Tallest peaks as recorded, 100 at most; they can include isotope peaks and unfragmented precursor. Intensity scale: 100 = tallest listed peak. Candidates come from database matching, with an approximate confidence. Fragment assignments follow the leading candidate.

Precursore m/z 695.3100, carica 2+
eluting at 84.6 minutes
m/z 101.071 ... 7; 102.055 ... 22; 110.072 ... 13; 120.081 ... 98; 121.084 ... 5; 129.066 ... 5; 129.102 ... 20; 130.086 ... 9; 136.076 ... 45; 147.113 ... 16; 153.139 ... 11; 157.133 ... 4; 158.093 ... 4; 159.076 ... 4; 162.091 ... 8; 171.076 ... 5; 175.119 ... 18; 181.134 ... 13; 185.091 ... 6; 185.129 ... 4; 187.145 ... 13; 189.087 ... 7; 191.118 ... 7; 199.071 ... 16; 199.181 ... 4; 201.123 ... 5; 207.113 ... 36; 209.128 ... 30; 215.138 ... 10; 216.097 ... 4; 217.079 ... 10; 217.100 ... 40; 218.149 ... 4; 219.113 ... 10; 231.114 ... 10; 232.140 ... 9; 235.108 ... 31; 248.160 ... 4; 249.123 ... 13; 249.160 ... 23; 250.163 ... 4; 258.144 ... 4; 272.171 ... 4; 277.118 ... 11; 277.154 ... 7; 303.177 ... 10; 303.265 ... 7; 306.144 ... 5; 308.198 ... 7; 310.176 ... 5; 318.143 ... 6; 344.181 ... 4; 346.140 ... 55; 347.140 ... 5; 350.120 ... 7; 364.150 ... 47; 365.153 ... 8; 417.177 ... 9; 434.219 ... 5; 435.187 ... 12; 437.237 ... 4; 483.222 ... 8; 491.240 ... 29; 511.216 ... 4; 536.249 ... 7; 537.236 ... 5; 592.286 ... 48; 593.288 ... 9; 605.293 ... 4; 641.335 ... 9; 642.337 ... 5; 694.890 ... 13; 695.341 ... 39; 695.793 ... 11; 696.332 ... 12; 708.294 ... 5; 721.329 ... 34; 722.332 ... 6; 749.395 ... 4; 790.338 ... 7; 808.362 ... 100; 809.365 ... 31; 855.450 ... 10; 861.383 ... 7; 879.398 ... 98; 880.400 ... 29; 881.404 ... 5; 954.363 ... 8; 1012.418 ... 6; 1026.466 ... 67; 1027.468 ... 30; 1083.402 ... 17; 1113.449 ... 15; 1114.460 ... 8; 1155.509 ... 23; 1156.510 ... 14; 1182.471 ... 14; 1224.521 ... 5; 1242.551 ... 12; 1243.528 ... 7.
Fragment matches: y1 +R 175.12 | y2 +G 232.14 | y3 +A 303.18 | y4 +M 434.22 | y5 +G 491.24 | y6 +T 592.29 | y7 +E 721.33 | y8 +S 808.36 | y9 +A 879.40 | y10 +F 1026.47 | y11 +E 1155.51 | y12 +S 1242.55 | b2 +FS 235.11 | b3 +E 364.15 | b4 +F 511.22 | y1-NH3 158.09 | y9-H2O 861.38 | y12-H2O 1224.52 | b3-H2O 346.14 | a2 207.11 | a4 483.22 | AG-CO internal 101.07 | AG internal 129.07 | AS internal 159.08 | FA-CO internal 191.12 | FA internal 219.11 | EF-CO internal 249.12 | EF internal 277.12 | FAS internal 306.14 | SEFA internal 435.19 | Imm-E 102.06 | Imm-F 120.08 | Imm-F iso1 121.08 | b3-H2O iso1 347.14 | b3 iso1 365.15 | y6 iso1 593.29 | y7 iso1 722.33 | y8 iso1 809.37 | y9 iso1 880.40 | y9 iso2 881.40 | y10 iso1 1027.47 | y11 iso1 1156.51
Call: FSEFASETGMAGR, probability 99%
Calculated monoisotopic mass: 1388.6031 Da | Error: +1.7 ppm | Explained intensity: 62% | Cleavages seen: 12 of 12 | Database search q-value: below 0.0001 | Protein match: Spectrin beta chain, non-erythrocytic 4 (SPTBN4, Q9H254) | Species: Homo sapiens | Observed mass: 1388.605 Da | Residues the ladder does not order: none

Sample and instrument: Organism of origin: Homo sapiens. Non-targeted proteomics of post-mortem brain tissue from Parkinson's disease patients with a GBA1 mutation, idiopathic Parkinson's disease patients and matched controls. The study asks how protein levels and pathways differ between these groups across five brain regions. Experimental condition: material: brain tissue; clinical group: idiopathic Parkinson's disease. The protein sample was treated with trypsin for digestion. Run on Q Exactive HF, fragmented with HCD.